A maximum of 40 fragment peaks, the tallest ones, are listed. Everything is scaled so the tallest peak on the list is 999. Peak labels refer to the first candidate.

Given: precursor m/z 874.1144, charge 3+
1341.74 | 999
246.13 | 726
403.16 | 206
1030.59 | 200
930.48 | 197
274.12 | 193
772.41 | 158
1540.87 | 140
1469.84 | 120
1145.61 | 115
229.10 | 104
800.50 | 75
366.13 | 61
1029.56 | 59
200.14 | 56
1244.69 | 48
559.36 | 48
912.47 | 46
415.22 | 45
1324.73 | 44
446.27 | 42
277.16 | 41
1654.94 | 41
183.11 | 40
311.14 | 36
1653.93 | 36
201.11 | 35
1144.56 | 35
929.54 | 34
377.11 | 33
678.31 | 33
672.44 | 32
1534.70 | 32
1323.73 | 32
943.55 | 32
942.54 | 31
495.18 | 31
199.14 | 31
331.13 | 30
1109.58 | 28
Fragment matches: int AK 200.14, a2 246.13, b2 274.12, int YL 277.16, int GASD 331.13, int SDY 366.13, b3 403.16, y4 446.27, y5 559.36, y6 672.44, y7 800.50, y8 929.54, y9 1030.59, y21^2 1109.58, y10 1145.61, y11 1244.69, y12-H2O 1323.73, y12-NH3 1324.73, y12 1341.74, y13 1469.84, y14 1540.87, y15 1653.93, y15 iso1 1654.94
Proposed peptides:
1. C[Carbamidomethyl]LEAGASDYLAKPVDTEQLISALR	about even, 50%
2. C[Carbamidomethyl]LEAGASDYLAKPVDTEQLLSALR	about even, 50%
The sequence fits with Ile and with Leu.
Precursor neutral mass: 2619.321 Da

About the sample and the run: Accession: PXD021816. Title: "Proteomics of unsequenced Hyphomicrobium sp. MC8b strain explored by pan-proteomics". Organism of origin: Hyphomicrobium sp. MC8b. Experimental condition: strain: MC8b; material: cells; medium: mineral minimal medium; time: exponential phase; genome: PRJEB40967. Digestion enzyme: trypsin. Spectra were acquired on Q Exactive HF.